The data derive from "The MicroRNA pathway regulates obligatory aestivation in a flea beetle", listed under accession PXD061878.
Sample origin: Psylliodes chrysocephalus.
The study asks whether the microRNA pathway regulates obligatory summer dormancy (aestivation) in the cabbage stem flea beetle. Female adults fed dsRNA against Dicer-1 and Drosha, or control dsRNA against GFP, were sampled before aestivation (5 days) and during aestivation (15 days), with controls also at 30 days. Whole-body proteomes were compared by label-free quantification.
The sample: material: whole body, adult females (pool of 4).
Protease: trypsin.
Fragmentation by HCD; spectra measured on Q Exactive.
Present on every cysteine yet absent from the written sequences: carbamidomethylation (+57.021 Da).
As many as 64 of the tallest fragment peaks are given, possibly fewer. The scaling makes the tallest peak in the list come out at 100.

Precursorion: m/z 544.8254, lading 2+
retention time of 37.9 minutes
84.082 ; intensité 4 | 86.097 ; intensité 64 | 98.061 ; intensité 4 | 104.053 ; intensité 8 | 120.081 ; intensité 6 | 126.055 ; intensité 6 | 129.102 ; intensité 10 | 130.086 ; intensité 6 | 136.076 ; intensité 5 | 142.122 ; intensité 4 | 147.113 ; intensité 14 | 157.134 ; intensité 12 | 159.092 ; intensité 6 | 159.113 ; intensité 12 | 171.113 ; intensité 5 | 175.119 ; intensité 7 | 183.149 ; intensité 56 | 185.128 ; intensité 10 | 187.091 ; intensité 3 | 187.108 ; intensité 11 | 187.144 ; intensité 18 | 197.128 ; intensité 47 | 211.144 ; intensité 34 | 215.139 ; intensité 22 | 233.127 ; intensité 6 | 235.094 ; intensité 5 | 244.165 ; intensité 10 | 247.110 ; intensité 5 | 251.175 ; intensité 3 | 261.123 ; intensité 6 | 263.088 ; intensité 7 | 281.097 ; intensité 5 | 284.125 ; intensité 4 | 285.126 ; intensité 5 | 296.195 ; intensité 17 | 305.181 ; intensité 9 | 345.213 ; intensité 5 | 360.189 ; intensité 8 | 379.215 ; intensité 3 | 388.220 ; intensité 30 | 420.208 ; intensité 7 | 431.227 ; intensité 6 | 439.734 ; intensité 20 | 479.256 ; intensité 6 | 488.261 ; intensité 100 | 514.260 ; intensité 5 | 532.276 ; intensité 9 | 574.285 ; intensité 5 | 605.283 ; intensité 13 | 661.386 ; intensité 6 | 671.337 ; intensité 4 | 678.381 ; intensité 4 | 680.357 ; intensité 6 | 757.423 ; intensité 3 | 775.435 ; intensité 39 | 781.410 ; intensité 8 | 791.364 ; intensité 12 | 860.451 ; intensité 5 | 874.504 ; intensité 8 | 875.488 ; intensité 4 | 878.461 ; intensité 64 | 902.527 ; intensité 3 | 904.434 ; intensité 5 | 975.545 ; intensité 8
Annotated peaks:
  147.11 y1+ +K
  244.17 y2+ +P
  345.21 y3+ +T
  678.38 y6+ +YVA
  775.44 y7+ +P
  388.22 y7++
  874.50 y8+ +V
  975.55 y9+ +T
  215.14 b2+ +IT
  129.10 y1-H2O+
  130.09 y1-NH3+
  757.42 y7-H2O+
  379.22 y7-H2O++
  197.13 b2-H2O+
  296.20 b3-H2O+
  187.14 a2+
  360.19 internal-VPY
  431.23 internal-PYVA
  532.28 internal-PYVAT
  84.08 imm. K-NH3
  86.10 imm. L/I
  136.08 imm. Y
ID: ITVPYVATPK, probable, 90%
Modified residues: none
Calculated monoisotopic mass: 1087.6277 Da
Mass error: +7.8 ppm
Share of listed intensity explained: 40%
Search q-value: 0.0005
Observed mass: 1087.636 Da
Residues the ladder does not order: Y5-A7